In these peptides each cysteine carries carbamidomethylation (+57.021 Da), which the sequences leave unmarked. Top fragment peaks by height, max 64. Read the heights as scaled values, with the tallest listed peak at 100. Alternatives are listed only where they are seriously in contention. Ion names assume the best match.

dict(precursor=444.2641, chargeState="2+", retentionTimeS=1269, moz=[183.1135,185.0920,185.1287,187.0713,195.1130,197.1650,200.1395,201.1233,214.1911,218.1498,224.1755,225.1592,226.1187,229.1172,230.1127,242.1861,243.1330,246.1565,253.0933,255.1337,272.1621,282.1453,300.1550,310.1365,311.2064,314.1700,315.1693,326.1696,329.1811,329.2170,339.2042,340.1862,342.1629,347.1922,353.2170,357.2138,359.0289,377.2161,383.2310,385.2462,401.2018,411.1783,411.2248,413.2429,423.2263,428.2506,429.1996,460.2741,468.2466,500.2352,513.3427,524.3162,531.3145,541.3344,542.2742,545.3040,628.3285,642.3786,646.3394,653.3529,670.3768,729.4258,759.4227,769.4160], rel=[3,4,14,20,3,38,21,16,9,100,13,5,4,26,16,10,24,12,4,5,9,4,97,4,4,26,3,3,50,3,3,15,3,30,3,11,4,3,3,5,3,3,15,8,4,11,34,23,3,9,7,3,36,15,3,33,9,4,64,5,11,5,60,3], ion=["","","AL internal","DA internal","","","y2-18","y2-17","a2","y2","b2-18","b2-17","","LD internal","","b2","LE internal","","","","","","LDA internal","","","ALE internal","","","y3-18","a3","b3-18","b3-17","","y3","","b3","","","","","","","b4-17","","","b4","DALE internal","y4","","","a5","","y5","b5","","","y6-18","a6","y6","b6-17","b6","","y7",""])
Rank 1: KLDALEAK - 99%
Mods: none
Chemical formula: C39H70N10O13
Error: +1.4 ppm
Bonds covered: 6 of 7
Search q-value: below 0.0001
Protein's organism: Leishmania mexicana
Measured neutral mass: 886.514 Da
Order not fixed by the main ion series: A7-K8

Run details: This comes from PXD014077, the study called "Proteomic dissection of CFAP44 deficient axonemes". Species: Leishmania mexicana MHOM/GT/2001/U1103. Conditions of this sample: strain: MHOM/GT/2001/U1103 Cas9 T7; material: flagellar skeletons (axonemes) of promastigotes; genotype: parental (Cas9 T7); extract: detergent- and salt-insoluble flagellar skeleton fraction. The proteins had been digested by trypsin. Acquisition: HCD on Q Exactive.